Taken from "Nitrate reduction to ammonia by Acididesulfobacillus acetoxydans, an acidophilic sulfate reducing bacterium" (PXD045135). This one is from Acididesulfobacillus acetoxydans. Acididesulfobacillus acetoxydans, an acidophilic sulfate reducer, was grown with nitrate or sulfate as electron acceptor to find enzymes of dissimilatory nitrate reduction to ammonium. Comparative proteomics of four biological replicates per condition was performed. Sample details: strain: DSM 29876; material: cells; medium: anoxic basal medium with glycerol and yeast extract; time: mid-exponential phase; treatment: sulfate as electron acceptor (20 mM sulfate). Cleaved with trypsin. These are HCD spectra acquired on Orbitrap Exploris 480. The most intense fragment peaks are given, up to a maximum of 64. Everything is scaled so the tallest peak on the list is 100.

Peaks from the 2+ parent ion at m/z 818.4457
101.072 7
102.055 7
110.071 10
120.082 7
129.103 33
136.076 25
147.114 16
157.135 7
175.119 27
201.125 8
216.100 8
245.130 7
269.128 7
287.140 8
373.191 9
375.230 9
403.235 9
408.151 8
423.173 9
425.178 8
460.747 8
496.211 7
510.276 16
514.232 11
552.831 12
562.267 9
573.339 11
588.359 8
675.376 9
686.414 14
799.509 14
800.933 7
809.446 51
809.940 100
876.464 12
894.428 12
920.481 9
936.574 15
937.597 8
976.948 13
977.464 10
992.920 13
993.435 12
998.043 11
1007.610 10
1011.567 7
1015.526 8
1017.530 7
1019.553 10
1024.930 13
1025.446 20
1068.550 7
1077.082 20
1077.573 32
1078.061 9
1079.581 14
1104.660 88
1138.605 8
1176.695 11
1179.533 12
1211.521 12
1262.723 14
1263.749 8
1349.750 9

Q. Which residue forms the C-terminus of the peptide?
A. Arginine [R].

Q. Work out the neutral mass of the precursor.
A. By the relation M = (m/z − 1.00728) × 2, M is 1634.877 Da.

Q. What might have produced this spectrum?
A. QSASSAPAHLLAVIDR 99%

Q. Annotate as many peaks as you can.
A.
y1 175.119
y3 403.235
y5 573.339
y6 686.414
y7 799.509
y8 936.574
y9 1007.610
y10 1104.660
y10++ 552.831
y11++ 588.359
y12 1262.723
y13 1349.750
y13++ 675.376
b2 216.100
b3 287.140
b3-H2O 269.128
b6-H2O 514.232
a1 101.072
precursor-H2O++ 809.446
precursor-NH3++ 809.940
immonium H 110.071

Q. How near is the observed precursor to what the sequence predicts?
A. Calculation gives m/z 818.4443, hence an error of +1.7 ppm.

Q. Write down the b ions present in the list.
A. b2 and b3.